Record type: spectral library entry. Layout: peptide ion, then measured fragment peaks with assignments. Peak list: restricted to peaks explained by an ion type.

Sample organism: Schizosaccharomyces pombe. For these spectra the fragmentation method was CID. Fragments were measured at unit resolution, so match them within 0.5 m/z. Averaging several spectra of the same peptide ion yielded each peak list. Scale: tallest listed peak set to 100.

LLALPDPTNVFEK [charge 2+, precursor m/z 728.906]
BEGIN PEAKS
227.20 : 3 "b_2"
298.20 : 11 "b_3"
383.20 : 12 "a_4"
411.20 : 11 "b_4"
524.00 : 10 "y_9(2+)"
580.40 : 10 "y_10(2+)"
615.80 : 3 "y_11(2+)"
719.50 : 6 "y_6-18"
834.60 : 6 "y_7"
949.40 : 3 "y_8"
1046.50 : 100 "y_9"
1047.40 : 36 "y_9 isotope"
1230.70 : 5 "y_11"
1231.60 : 3 "y_11 isotope"
END PEAKS
Assignment confidence: 98%

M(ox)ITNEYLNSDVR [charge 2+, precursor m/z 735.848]
BEGIN PEAKS
261.20 : 19 "b_2"
274.30 : 35 "y_2"
389.30 : 16 "y_3"
476.30 : 32 "y_4 or b_4"
590.40 : 67 "y_5"
591.50 : 14 "y_5 isotope"
605.30 : 37 "b_5"
606.40 : 15 "b_5 isotope"
703.50 : 100 "y_6"
704.50 : 39 "y_6 isotope"
727.30 : 93 "parent-18(2+)"
768.40 : 15 "b_6"
866.40 : 91 "y_7"
867.60 : 26 "y_7 isotope"
881.50 : 20 "b_7"
978.40 : 21 "b_8-17 or y_8-17"
995.50 : 40 "y_8"
996.50 : 16 "y_8 isotope"
1109.50 : 46 "y_9"
1110.50 : 21 "y_9 isotope"
1193.50 : 23 "y_10-17"
1197.40 : 27 "b_10"
1210.60 : 68 "y_10"
1211.60 : 40 "y_10 isotope"
END PEAKS
Assignment confidence: 99%

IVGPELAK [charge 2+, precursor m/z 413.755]
BEGIN PEAKS
185.10 : 13 "a_2"
213.10 : 14 "b_2"
496.30 : 2 "b_5"
557.30 : 3 "y_5"
614.40 : 100 "y_6"
615.40 : 24 "y_6 isotope"
713.30 : 5 "y_7"
END PEAKS
Assignment confidence: 98%

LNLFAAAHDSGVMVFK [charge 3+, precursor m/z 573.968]
BEGIN PEAKS
228.20 : 9 "b_2"
341.30 : 5 "b_3"
471.40 : 3 "b_4-17"
510.40 : 5 "y_9(2+)"
524.50 : 4 "y_4"
545.90 : 8 "y_10(2+)"
581.50 : 5 "y_11(2+)"
617.00 : 68 "y_12(2+)"
680.70 : 3 "y_6"
690.60 : 66 "y_13(2+)"
747.10 : 100 "y_14(2+)"
804.20 : 26 "y_15(2+)"
882.70 : 3 "y_8"
END PEAKS
Assignment confidence: 99%

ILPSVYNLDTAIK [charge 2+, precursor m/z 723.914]
BEGIN PEAKS
492.40 : 2 "b_5-18"
610.80 : 100 "y_11(2+)"
937.50 : 9 "y_8"
938.40 : 2 "y_8 isotope"
1220.60 : 7 "y_11"
1221.60 : 3 "y_11 isotope"
1300.70 : 2 "b_12"
1301.70 : 1 "b_12 isotope"
END PEAKS
Assignment confidence: 99%